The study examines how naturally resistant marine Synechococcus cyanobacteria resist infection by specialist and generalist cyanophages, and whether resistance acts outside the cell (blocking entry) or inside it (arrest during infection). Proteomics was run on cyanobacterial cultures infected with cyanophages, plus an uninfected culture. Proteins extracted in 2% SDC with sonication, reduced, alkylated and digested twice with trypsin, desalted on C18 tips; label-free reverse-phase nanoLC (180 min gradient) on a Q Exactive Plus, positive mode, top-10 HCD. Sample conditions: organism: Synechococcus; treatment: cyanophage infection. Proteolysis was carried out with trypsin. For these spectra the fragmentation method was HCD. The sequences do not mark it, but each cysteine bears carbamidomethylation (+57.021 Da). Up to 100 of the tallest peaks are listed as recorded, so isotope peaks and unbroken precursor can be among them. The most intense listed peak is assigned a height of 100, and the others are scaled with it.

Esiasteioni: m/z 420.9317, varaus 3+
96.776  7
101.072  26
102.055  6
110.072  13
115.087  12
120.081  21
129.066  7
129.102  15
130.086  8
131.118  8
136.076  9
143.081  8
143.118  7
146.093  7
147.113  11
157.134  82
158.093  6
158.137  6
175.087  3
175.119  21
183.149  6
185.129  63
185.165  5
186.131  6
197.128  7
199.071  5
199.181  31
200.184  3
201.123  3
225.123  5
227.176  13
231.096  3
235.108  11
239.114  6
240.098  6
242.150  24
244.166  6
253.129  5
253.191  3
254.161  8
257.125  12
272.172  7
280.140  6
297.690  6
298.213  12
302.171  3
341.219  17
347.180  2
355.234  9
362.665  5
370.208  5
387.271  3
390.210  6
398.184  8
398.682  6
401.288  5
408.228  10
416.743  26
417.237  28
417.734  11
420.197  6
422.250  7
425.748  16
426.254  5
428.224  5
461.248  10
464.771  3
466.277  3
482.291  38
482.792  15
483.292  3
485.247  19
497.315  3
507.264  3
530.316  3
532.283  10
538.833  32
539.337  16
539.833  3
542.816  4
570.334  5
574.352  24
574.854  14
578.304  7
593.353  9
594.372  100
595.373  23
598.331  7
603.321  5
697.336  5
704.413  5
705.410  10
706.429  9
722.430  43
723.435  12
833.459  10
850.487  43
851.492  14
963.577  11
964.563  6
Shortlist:
* LALLQQPRPPK: 99%
PTMs: none
Calculated monoisotopic mass: 1259.7714 Da
Error: +1.5 ppm
Explained intensity: 65%
Precursor neutral mass: 1259.773 Da
Stretches of unproven order: none
Fragment annotation:
101.07,imm. Q
129.10,y(1)-H2O
130.09,y(1)-NH3
147.11,y(1)
157.13,a(2)
158.14,a(2) M+1
185.13,b(2)
186.13,b(2) M+1
199.18,int LL-CO
200.18,int LL-CO M+1
227.18,int LL
242.15,int LQ
244.17,y(2)
254.16,int PR
257.13,int QQ
297.69,y(5)^2+
298.21,b(3)
341.22,y(3)
355.23,int LLQ
370.21,int LQQ
417.24,y(7)-NH3^2+
425.75,y(7)^2+
482.29,y(8)^2+
482.79,y(8)^2+ M+1
483.29,int LLQQ
497.32,y(4)
530.32,y(9)-NH3^2+
538.83,y(9)^2+
539.34,y(9)^2+ M+1
574.35,y(10)^2+
574.85,y(10)^2+ M+1
594.37,y(5)
595.37,y(5) M+1
705.41,y(6)-NH3
722.43,y(6)
723.44,y(6) M+1
833.46,y(7)-NH3
850.49,y(7)
851.49,y(7) M+1
963.58,y(8)